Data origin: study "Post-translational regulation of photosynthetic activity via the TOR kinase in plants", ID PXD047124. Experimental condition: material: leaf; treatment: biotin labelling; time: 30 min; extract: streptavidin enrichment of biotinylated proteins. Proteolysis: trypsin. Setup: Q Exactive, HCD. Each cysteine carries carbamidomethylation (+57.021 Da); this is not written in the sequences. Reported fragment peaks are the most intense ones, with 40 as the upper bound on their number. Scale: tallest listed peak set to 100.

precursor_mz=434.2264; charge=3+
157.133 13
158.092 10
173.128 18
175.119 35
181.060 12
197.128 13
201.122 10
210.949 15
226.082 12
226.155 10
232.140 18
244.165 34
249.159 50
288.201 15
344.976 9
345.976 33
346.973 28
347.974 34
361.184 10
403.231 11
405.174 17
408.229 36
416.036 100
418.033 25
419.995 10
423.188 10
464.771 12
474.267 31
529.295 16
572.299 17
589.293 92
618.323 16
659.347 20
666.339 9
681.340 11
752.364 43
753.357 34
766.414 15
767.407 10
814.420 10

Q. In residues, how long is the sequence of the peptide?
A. Peptide length = 11 residues.

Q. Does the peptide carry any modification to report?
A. No, nothing to report.

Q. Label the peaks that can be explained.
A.
244.165  y2
659.347  y6
408.229  y7^2
464.771  y8^2
529.295  y9^2
226.155  y2-H2O
226.082  b2-H2O
361.184  b6-H2O^2

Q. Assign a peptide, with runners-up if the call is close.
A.
- ENEIRPFGNPK (prob. 0.99)

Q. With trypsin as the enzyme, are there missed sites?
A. Count: 0.